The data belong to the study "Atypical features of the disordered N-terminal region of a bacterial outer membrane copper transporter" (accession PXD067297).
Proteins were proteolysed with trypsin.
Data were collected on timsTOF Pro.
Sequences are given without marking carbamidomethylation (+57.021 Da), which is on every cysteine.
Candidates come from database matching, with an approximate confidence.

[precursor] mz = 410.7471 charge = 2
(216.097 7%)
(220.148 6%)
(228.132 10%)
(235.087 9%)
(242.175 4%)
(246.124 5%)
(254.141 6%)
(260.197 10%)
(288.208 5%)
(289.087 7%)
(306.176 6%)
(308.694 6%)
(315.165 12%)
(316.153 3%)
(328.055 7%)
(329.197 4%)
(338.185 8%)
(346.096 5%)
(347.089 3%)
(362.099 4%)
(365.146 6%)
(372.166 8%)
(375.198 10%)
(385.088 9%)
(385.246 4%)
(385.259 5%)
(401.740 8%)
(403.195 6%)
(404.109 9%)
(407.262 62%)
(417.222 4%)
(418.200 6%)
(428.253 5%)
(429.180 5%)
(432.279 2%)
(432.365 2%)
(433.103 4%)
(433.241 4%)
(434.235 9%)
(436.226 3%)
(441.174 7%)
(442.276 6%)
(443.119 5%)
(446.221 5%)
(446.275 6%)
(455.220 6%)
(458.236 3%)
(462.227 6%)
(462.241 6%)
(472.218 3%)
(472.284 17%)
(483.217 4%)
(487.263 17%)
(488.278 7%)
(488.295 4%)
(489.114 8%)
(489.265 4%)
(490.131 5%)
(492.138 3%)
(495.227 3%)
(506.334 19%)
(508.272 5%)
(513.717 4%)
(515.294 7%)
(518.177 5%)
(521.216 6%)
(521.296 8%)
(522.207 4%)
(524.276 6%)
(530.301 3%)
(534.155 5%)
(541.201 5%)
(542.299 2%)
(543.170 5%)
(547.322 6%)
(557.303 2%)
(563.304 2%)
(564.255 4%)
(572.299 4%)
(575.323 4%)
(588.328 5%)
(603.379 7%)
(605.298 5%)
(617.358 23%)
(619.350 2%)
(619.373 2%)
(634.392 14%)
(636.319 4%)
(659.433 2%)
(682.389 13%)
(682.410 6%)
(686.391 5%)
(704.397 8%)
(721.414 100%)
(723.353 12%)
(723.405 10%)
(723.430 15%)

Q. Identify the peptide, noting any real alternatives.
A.
1. VSQVFLK (confidence 0.95)

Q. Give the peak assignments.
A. 721.414: y6, 407.262: y3, 617.358: y5-NH3, 506.334: y4, 634.392: y5, 315.165: b3, 260.197: y2, 704.397: y6-NH3, 401.740: prec-H2O(2+)

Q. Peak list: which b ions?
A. b3.

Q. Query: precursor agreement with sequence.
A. A theoretical m/z of 410.7500 puts the error at -7.1 ppm.

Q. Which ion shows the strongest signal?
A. m/z 721.414 represents y6, namely the last 6 residues (SQVFLK), charge 1+.